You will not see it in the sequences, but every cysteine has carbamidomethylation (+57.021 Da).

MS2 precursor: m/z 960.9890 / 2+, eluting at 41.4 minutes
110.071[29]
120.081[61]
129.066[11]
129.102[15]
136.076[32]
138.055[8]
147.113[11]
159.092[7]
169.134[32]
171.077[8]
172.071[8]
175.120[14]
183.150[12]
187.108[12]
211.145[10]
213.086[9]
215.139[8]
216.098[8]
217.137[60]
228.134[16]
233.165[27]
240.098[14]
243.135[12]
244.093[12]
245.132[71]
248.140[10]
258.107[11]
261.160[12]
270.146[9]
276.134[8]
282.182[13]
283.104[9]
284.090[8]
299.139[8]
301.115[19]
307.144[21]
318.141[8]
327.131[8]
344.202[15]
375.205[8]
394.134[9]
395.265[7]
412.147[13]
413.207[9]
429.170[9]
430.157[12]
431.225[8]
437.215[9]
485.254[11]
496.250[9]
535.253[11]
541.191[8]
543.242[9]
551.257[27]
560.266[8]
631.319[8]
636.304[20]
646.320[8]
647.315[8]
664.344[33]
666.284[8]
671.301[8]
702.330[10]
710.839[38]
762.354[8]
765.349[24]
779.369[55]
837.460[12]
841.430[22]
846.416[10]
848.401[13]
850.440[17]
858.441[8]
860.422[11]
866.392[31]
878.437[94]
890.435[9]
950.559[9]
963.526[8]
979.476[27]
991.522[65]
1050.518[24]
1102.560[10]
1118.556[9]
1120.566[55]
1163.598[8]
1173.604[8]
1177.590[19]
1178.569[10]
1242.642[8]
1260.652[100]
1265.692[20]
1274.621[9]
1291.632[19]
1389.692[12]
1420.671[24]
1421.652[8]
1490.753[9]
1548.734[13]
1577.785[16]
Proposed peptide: LMVSTEPLALTETDICK
Probability correct: 99%
Formula: C82H141N19O29S2
Mass error: +2.6 ppm
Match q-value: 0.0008
Neutral mass: 1919.963 Da
Termini: one end was not made by the enzyme
Order taken from the database: L1-M2, D14-I15
Fragment ions: 147.11 y1 | 307.14 y2 | 535.25 y4 | 636.30 y5 | 765.35 y6 | 866.39 y7 | 979.48 y8 | 1050.52 y9 | 1163.60 y10 | 1260.65 y11 | 1389.69 y12 | 1490.75 y13 | 1577.79 y14 | 245.13 b2 | 344.20 b3 | 129.10 y1-H2O | 1242.64 y11-H2O | 217.14 a2 | 282.18 internal-PLA | 395.27 internal-PLAL

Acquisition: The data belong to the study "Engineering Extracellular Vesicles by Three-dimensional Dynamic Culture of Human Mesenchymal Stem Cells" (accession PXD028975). The sample comes from Homo sapiens. Experimental condition: strain: primary bone marrow mesenchymal stem cells; material: extracellular vesicles from conditioned medium; treatment: 3D dynamic aggregate culture; medium: alpha-MEM with 10% EV-depleted fetal bovine serum; extract: PEG precipitation, S-trap digest, high pH reversed-phase fractionation. For digestion, trypsin was used. The measurements were made on Q Exactive HF.